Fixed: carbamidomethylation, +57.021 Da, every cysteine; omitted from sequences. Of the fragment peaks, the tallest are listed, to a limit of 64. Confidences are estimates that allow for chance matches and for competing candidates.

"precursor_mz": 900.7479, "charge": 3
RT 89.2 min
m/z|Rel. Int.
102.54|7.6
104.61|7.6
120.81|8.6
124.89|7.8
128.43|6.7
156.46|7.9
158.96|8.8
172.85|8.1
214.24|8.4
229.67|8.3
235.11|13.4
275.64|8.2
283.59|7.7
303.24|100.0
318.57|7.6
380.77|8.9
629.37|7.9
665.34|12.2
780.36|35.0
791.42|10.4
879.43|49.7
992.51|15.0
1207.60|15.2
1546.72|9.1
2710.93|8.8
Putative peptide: DFSDETAAAIDEEVSQLVDQAYQR (60%); or other (40%)
Explained peaks: 879.43: y7, 780.36: y6, 1207.60: y10, 992.51: y8, 235.11: a2, 665.34: y5

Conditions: The biological material was derived from Synechocystis sp. PCC 6803. Peptides were generated by digestion with trypsin. What were the spectra measured on? Q Exactive HF.